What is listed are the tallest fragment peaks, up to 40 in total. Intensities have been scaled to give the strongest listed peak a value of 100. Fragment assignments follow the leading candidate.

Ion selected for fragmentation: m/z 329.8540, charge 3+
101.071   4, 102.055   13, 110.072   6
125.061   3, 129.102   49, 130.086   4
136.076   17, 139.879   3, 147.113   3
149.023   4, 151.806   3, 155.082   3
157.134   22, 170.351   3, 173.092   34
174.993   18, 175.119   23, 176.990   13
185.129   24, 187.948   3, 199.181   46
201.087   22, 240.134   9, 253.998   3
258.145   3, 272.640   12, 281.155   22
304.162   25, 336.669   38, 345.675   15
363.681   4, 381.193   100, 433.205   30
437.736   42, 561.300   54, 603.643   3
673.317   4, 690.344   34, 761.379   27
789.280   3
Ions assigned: 175.119 -> y1; 304.162 -> y2; 433.205 -> y3; 561.300 -> y4; 281.155 -> y4^2; 690.344 -> y5; 345.675 -> y5^2; 761.379 -> y6; 381.193 -> y6^2; 437.736 -> y7^2; 272.640 -> y4-NH3^2; 673.317 -> y5-NH3; 336.669 -> y5-H2O^2; 199.181 -> a2; 157.134 -> internal-IA-CO; 173.092 -> internal-AE-CO; 185.129 -> internal-IA; 201.087 -> internal-AE; 240.134 -> internal-EK-H2O; 258.145 -> internal-EK; 102.055 -> immonium E
ID: IIAEKEER (99%)
Modified residues: none; Error: +0.5 ppm; Backbone bonds with an ion: 7 of 7; Species: Mus musculus; Neutral mass: 986.540 Da; Residues the ladder does not order: none

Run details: Sample: Mus musculus. Cleaved with trypsin. The spectra were recorded on Q Exactive.